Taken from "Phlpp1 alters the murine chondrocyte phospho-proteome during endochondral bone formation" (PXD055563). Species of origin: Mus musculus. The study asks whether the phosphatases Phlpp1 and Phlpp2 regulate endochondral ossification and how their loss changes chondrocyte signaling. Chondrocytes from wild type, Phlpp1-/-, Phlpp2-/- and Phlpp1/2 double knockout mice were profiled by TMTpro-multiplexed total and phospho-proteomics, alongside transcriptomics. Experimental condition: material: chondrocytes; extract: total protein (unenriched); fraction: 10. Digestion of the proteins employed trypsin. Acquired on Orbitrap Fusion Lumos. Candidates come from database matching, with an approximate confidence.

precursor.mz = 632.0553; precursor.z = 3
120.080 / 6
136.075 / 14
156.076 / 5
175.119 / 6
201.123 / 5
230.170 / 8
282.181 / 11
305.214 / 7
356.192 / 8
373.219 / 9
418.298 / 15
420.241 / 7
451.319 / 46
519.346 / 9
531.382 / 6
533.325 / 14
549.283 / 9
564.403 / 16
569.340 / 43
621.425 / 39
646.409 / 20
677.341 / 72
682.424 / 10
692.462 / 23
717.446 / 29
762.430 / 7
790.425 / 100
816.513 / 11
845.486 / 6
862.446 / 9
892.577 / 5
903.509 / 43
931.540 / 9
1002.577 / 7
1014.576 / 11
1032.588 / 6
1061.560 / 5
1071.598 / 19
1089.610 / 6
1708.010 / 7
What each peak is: [(451.319, "y1 +K[TMTpro]"), (564.403, "y2 +L"), (621.425, "y3 +G"), (692.462, "y4 +A"), (892.577, "y6 +SL"), (549.283, "b2 +[TMTpro]-ED"), (677.341, "b3 +Q"), (790.425, "b4 +I"), (903.509, "b5 +L"), (1002.577, "b6 +V"), (1089.610, "b7 +S"), (1071.598, "b7-18"), (762.430, "a4"), (201.123, "int SL"), (305.214, "whole tag")]
Putative peptide: [TMTpro]-EDQILVSLAGLK[TMTpro] (prob. 98%)
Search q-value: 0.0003 | Source protein: TBC1 domain family member 5 (Tbc1d5, Q80XQ2) | Organism: Mus musculus | Measured neutral mass: 1893.144 Da